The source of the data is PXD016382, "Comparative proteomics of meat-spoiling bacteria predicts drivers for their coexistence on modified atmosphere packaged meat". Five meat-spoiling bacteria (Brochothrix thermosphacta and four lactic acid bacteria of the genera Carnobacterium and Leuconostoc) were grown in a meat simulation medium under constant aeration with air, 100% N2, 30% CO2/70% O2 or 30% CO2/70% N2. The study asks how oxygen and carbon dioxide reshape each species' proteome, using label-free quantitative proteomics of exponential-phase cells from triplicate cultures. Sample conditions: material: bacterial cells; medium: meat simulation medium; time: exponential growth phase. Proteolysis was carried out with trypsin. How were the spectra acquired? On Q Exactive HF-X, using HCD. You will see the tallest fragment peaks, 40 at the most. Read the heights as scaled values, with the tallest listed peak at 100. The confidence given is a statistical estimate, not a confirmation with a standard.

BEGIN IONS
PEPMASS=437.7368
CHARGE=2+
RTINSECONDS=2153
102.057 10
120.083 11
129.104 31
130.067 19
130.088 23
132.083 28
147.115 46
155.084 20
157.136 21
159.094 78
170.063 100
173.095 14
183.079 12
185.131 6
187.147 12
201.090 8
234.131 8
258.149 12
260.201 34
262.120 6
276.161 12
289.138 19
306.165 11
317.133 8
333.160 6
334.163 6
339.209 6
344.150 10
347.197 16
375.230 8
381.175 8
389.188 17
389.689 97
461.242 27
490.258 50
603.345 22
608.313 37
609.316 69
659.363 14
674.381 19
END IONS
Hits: {"EAAIDDLK": "firm"}
PTMs: none; Elemental formula: C37H63N9O15; Calculated mass: 873.4444 Da; Organism: Brochothrix thermosphacta; Observed mass: 873.459 Da
Labelled peaks:
ion	m/z
a1+	102.06
y1-H2O+	129.10
y1-NH3+	130.09
y1+	147.12
a2+	173.10
b2-H2O+	183.08
b2+	201.09
y2+	260.20
internal-IDD	344.15
y3+	375.23
y4+	490.26
y5+	603.35
y6+	674.38